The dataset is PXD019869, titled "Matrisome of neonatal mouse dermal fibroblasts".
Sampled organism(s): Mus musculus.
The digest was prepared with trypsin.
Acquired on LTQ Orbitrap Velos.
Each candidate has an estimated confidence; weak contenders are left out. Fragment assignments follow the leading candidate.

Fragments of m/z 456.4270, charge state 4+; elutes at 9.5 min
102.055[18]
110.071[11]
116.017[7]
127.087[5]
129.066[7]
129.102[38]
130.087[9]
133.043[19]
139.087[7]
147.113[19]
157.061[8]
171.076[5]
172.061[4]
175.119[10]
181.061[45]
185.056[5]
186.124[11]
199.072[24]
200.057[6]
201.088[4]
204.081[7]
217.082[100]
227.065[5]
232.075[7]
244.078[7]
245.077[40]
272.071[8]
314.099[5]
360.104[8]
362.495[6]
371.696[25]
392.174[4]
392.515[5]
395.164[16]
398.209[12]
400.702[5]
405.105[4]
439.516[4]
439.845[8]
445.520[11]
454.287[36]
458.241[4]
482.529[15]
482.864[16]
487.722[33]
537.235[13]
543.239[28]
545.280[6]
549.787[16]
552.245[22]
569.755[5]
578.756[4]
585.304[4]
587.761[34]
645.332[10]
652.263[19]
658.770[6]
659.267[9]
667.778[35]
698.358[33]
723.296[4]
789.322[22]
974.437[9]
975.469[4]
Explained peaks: 102.055 Imm-E, 110.071 Imm-H, 129.102 y1-H2O, 130.087 y1-NH3, 133.043 Imm-C(cam), 147.113 y1, 186.124 int. GK, 201.088 int. AE, 204.081 int. C(cam)A-CO, 217.082 a2, 227.065 b2-H2O, 232.075 int. C(cam)A, 245.077 b2, 360.104 b3, 392.174 y10^3+, 395.164 y6^2+, 405.105 int. DEC(cam), 445.520 y11^3+, 487.722 y8^2+, 537.235 y4, 543.239 y9-H2O^2+, 552.245 y9^2+, 578.756 y10-H2O^2+, 587.761 y10^2+, 652.263 y5, 658.770 y11-H2O^2+, 659.267 y11-NH3^2+, 667.778 y11^2+, 723.296 y12-H2O^2+, 789.322 y6, 974.437 y8
Peptide: DEDEC(cam)AEGKHDC(cam)TEK - 99%
Chemical formula: C69H107N21O33S2
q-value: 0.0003
Source protein: Fibrillin-1 (Fbn1, Q61554)
Order not fixed by the main ion series: D1-E2, G8-K9, C12-E14